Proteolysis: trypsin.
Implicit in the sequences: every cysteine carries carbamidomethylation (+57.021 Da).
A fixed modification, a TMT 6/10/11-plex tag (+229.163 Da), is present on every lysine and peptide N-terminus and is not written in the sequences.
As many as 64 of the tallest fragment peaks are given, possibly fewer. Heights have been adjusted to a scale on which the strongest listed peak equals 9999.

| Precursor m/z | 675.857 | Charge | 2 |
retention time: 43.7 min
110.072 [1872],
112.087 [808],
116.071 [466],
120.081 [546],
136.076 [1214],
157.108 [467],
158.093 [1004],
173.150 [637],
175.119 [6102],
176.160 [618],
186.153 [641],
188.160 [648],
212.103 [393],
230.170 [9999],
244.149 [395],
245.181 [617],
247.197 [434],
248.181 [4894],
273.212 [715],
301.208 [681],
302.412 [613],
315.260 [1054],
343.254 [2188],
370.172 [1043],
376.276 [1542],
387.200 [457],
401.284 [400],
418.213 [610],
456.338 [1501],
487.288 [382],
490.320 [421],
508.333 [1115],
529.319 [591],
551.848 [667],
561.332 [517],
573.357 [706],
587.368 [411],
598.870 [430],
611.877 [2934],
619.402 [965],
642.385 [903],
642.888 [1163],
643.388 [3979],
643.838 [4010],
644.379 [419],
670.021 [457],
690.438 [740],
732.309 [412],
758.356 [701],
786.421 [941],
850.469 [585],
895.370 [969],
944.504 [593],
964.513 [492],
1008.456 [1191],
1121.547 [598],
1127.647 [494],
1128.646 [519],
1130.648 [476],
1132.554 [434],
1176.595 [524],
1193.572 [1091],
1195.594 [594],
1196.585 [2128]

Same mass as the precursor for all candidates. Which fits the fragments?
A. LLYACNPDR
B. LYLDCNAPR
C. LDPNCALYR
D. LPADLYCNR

Answer: A

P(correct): 99%
Fragment annotation: 112.087 [Imm-R-NH3], 136.076 [Imm-Y], 157.108 [y(1)-H2O], 158.093 [y(1)-NH3], 175.119 [y(1)], 230.170 [whole tag], 315.260 [a(1)], 343.254 [b(1)], 370.172 [y(3)-NH3], 387.200 [y(3)], 456.338 [b(2)], 619.402 [b(3)], 690.438 [b(4)], 732.309 [y(6)], 850.469 [b(5)], 895.370 [y(7)], 964.513 [b(6)], 1008.456 [y(8)], 1176.595 [b(8)]